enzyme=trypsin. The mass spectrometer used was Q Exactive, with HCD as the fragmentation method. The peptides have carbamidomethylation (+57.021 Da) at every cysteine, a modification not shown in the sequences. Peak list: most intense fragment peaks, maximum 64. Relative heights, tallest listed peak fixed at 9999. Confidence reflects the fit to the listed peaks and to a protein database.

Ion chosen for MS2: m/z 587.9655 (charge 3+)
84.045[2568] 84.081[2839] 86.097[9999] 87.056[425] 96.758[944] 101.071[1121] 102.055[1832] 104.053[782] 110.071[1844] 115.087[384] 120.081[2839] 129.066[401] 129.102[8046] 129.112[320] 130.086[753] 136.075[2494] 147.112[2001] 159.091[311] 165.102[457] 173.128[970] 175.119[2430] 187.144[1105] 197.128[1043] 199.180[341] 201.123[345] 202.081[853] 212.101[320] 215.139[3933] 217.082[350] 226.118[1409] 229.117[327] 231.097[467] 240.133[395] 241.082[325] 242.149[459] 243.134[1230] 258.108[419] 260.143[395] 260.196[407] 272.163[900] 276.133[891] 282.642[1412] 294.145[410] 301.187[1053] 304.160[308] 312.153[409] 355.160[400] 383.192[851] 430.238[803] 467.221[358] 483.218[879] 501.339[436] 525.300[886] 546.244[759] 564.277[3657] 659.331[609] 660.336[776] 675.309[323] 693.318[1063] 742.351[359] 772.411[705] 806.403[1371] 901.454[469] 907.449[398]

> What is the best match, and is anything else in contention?
MKPQEQITLEPYER
Probability: 0.99

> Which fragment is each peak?
Imm-E-H2O at 84.045, Imm-K-NH3 at 84.081, Imm-L/I at 86.097, Imm-Q at 101.071, Imm-E at 102.055, Imm-M at 104.053, Imm-R at 129.112, Imm-Y at 136.075, y1 at 175.119, b2 at 260.143, y4^2 at 282.642, y2 at 304.160, internal-PQE at 355.160, y3 at 467.221, internal-PQEQ at 483.218, y4 at 564.277, y5-H2O at 675.309, y5 at 693.318, b6 at 742.351, y6 at 806.403, y7 at 907.449

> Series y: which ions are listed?
y1, y2, y3, y4, y5, y6 and y7.

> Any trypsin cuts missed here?
None were missed.

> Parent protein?
rRNA 2'-O-methyltransferase fibrillarin (TRIADDRAFT_64190, B3S5V8, Trichoplax adhaerens), residues 284 to 297.